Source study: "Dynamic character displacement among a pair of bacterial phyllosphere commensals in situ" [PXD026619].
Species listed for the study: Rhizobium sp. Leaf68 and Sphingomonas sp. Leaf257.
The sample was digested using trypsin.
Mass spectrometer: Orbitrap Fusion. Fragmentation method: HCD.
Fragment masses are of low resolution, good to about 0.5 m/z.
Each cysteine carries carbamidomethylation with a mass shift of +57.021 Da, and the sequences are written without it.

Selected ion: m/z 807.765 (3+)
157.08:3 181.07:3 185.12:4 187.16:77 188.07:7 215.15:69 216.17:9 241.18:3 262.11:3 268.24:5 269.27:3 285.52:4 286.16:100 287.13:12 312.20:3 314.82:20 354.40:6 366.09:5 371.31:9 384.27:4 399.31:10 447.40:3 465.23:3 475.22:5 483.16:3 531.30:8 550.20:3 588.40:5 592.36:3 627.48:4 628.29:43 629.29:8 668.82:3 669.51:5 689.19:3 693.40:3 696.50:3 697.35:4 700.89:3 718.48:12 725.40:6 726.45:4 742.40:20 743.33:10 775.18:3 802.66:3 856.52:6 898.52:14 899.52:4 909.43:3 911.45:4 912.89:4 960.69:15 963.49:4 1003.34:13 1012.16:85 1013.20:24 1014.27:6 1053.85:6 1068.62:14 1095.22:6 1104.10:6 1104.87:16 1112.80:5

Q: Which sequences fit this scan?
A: TLALPTLYLHGEVDGVNPPSTAR
Estimated probability: 0.99

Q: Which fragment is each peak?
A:
| m/z | ion |
|---|---|
| 286.16 | b3 |
| 1012.16 | y19²⁺ |
| 187.16 | a2 |
| 215.15 | b2 |
| 628.29 | y6 |
| 742.40 | y7 |
| 314.82 | y6²⁺ |
| 1068.62 | y20²⁺ |
| 898.52 | y9 |
| 1003.34 | y19-H2O²⁺ or y19-NH3²⁺ |
| 718.48 | y14²⁺ |
| 399.31 | b4 |
| 743.33 | y7 isotope |
| 371.31 | a4 |
| 531.30 | y5 |
| 629.29 | y6 isotope |
| 1104.10 | y21²⁺ |
| 725.40 | y7-NH3 |
| 268.24 | b3-H2O |
| 963.49 | y18²⁺ |
| 899.52 | y9 isotope |
| 912.89 | y17²⁺ |
| 157.08 | y1-H2O |

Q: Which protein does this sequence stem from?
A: Alpha/beta hydrolase (N4G62_12510, A0ABU5LT26, Sphingomonas sanguinis), residues 229 to 251.

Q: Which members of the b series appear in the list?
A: b2, b3 and b4.

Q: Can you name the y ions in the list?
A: y5, y6, y7, y9, y14, y17, y18, y19, y20 and y21.

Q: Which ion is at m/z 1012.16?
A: The ion at m/z 1012.16 is y19²⁺, corresponding to the last 19 residues (PTLYLHGEVDGVNPPSTAR), charge 2+.